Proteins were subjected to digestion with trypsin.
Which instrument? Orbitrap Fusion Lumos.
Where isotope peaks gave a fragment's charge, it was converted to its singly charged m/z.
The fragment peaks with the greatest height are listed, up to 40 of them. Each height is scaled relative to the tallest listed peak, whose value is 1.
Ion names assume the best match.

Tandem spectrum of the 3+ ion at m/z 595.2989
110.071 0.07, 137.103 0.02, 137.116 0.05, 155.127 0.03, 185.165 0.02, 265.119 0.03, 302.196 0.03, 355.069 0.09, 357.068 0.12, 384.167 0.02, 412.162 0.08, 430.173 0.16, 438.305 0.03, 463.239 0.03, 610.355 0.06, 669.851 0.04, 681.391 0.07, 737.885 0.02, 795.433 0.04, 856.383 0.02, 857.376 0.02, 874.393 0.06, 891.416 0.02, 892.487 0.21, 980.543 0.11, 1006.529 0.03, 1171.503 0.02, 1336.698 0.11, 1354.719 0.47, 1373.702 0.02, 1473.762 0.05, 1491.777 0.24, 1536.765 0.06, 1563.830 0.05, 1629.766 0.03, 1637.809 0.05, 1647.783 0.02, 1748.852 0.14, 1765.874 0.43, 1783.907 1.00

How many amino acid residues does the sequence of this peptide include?
Length: 15 residues.

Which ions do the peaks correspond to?
155.127 y1 +K[+8.0142], 302.196 y2 +F, 438.305 y3 +K[+8.0142], 610.355 y5 +GD, 681.391 y6 +A, 795.433 y7 +N, 892.487 y8 +P, 1006.529 y9 +N, 1354.719 y12 +PDK[+8.0142], 1491.777 y13 +H, 430.173 b3 +EYH, 1629.766 b14, 137.116 y1-H2O, 1336.698 y12-H2O, 1473.762 y13-H2O, 737.885 y13-NH3^2, 1637.809 y14-NH3, 412.162 b3-H2O, 874.393 b7-H2O, 265.119 a2, 1783.907 precursor, 463.239 int. PDK[+8.0142]N, 110.071 imm(H)

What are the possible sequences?
EYHPDK[+8.0142]NPNAGDK[+8.0142]FK[+8.0142]
How sure: 99%

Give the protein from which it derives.
DnaJ homolog subfamily A member 2 (DNAJA2, O60884), residues 34 to 48.

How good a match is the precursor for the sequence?
Expected m/z 595.2990; deviation -0.2 ppm.

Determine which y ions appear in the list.
y1, y2, y3, y5, y6, y7, y8, y9, y12 and y13.